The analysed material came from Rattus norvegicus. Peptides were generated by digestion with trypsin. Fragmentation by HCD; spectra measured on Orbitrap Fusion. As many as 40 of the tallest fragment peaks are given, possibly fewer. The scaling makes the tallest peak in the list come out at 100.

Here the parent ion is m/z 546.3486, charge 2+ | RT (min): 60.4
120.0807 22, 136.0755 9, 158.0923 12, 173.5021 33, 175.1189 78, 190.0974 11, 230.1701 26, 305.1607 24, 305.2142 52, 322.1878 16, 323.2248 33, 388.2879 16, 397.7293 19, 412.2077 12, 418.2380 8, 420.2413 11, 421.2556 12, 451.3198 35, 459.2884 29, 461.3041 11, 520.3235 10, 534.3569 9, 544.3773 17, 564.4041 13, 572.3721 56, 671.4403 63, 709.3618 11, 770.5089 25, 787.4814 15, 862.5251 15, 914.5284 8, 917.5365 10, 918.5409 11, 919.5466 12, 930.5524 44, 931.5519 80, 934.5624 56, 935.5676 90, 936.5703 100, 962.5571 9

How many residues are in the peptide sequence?
Its length is 7 residues.

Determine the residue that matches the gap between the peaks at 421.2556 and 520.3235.
With a residue mass of 99.0684, valine (V) matches the gap of 99.0679.

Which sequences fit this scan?
(+304.21)-PGIVVFR (secure)

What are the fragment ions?
Imm-F (120.0807), y1-NH3 (158.0923), y1 (175.1189), y2-NH3 (305.1607), whole tag (305.2142), y2 (322.1878), y3 (421.2556), b2 (459.2884), y4 (520.3235), a3 (544.3773), b3 (572.3721), b4 (671.4403), b5 (770.5089)

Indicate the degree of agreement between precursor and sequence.
Expected m/z 546.3485; deviation +0.3 ppm.